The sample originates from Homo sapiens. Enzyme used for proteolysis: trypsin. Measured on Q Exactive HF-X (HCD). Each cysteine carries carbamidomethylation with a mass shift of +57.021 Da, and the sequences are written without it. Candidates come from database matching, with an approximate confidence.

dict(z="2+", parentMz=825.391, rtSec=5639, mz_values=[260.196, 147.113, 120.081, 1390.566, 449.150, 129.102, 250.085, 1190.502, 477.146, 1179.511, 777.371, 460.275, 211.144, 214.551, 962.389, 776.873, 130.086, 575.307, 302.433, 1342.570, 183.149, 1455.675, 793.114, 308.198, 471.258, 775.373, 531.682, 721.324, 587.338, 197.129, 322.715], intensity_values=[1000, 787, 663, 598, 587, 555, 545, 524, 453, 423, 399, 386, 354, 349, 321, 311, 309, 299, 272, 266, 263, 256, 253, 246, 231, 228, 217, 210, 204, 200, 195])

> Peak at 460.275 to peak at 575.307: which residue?
Difference 115.032, in line with aspartate (D) (residue mass 115.027).

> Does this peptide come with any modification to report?
No modifications to list.

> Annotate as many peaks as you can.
[(147.11, "y1"), (260.20, "y2"), (460.28, "y4"), (575.31, "y5"), (1179.51, "y10"), (1342.57, "y11"), (1455.68, "y12"), (776.87, "y13^2"), (308.20, "b3"), (471.26, "b4"), (962.39, "b8"), (1190.50, "b10"), (1390.57, "b12"), (129.10, "y1-18"), (130.09, "y1-17"), (183.15, "internal-PL-28"), (211.14, "internal-PL"), (777.37, "y13^2+i")]

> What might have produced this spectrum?
PPLYCDSEIDAELK
How sure: almost certain
Other contenders: -

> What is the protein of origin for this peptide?
Vitamin D-binding protein (GC, P02774), residues 458 to 471.